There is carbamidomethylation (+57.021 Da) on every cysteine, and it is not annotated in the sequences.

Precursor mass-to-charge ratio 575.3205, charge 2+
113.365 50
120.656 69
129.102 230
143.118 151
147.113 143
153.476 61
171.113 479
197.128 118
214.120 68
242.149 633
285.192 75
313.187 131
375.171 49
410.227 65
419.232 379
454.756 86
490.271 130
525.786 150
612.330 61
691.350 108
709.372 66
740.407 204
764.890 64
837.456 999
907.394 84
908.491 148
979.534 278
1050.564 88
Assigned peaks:
147.113: y1
740.407: y6
837.456: y7
419.232: y7 2+
908.491: y8
454.756: y8 2+
979.534: y9
490.271: y9 2+
1050.564: y10
525.786: y10 2+
171.113: b2
242.149: b3
313.187: b4
129.102: y1-H2O
410.227: y7-H2O 2+
143.118: a2
285.192: a4
214.120: AAA internal
691.350: PPRQPD internal
Putative IDs:
#1 VAAAPPRQPDK [0.99]
Modifications: none
Molecular formula: C50H84N16O15
Mass error: -3.3 ppm
Backbone bonds with an ion: 6 of 10
Order not shown by the fragments: P6-D10

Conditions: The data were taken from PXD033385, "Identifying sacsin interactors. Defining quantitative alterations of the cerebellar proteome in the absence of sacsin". Organisms in this study: Homo sapiens and Mus musculus. The sample: strain: C57BL/6; material: cerebellum; genotype: wild type; extract: whole tissue lysate (8 M urea); method: Orbitrap Exploris 480. Proteolysis: trypsin. Peptides were fragmented with HCD.